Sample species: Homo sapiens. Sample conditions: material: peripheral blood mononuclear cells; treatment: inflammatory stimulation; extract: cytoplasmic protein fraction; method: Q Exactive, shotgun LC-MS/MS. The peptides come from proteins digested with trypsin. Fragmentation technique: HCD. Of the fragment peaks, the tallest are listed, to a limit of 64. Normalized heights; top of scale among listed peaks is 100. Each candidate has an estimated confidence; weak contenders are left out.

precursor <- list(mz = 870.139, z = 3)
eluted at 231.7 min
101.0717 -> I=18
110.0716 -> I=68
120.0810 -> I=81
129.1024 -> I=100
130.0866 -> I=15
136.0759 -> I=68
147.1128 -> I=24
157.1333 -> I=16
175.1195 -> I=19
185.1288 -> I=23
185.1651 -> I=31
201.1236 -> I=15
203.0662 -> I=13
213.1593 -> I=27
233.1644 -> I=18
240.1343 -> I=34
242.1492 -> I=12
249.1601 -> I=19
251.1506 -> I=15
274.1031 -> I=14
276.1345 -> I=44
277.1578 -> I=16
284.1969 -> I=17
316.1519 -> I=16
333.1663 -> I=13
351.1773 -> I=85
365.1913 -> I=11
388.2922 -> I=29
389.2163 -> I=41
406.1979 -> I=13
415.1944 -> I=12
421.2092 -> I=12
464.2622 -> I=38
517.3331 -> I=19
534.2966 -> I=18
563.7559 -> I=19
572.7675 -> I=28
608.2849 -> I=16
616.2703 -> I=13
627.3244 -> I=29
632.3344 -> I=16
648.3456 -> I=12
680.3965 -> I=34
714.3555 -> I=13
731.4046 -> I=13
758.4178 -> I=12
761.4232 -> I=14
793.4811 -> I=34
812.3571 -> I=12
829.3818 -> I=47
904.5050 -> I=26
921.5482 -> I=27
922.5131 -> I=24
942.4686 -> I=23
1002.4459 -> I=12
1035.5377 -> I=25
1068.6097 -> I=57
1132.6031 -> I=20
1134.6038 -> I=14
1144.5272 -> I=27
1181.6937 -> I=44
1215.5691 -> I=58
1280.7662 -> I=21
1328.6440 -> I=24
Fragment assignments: 101.0717: imm. Q, 110.0716: imm. H, 120.0810: imm. F, 129.1024: y1-H2O, 130.0866: y1-NH3, 136.0759: imm. Y, 147.1128: y1, 157.1333: int AL-CO, 185.1288: int AL, 185.1651: int LV-CO, 201.1236: int LS, 203.0662: int SD, 213.1593: int LV, 242.1492: int QL, 251.1506: int HL, 274.1031: int SDA, 276.1345: int FQ, 284.1969: int ALV, 316.1519: int SDL, 333.1663: b3-H2O, 351.1773: b3, 365.1913: int NHL, 388.2922: y3, 389.2163: int IFQ, 406.1979: int LYE, 415.1944: b7++, 421.2092: int YEK, 464.2622: b4, 517.3331: y4, 563.7559: b10-H2O++, 572.7675: b10++, 608.2849: b11++, 627.3244: b5, 680.3965: y5, 714.3555: b6, 793.4811: y6, 812.3571: b7-NH3, 829.3818: b7, 921.5482: y7, 942.4686: b8, 1068.6097: y8, 1144.5272: b10, 1181.6937: y9, 1215.5691: b11, 1280.7662: y10, 1328.6440: b12
Best candidate: VNHLYSDLSDALVIFQLYEKIK [firm]
PTMs: none; Elemental formula: C122H190N28O35; Theoretical neutral mass: 2607.3948 Da; Backbone bonds with an ion: 17 of 21; Protein: Plastin-2 (LCP1, P13796); Position in protein: 413-434; Species: Homo sapiens; Neutral mass: 2607.395 Da; Stretches of unproven order: V1-H3, S9-D10, K20-I21